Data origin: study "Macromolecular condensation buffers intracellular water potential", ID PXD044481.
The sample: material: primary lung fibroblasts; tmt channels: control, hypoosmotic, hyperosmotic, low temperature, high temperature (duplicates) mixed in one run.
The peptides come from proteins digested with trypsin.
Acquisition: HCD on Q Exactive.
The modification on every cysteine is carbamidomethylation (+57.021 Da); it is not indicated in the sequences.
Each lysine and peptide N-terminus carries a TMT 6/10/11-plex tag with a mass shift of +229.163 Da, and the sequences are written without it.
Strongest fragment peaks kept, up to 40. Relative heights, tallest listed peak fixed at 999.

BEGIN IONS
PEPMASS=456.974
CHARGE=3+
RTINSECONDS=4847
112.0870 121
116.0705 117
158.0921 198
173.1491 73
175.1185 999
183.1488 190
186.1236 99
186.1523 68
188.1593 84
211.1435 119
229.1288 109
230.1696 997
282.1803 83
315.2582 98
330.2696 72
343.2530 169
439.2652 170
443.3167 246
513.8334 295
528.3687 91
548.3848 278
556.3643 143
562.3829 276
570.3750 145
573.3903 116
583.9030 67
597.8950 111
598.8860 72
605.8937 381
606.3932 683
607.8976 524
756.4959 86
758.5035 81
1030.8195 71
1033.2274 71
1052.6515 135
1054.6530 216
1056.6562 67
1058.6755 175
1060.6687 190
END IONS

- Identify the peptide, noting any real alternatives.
  LNVKPLAR (confidence 0.98)

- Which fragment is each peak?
  175.1185 -> y1, 230.1696 -> intact tag, 513.8334 -> y7²⁺, 562.3829 -> b6²⁺, 158.0921 -> y1-NH3, 439.2652 -> y4-NH3, 343.2530 -> b1, 556.3643 -> b3, 112.0870 -> imm. R-NH3, 597.8950 -> b7²⁺, 229.1288 -> y2-NH3, 315.2582 -> a1, 528.3687 -> a3, 282.1803 -> int. PLA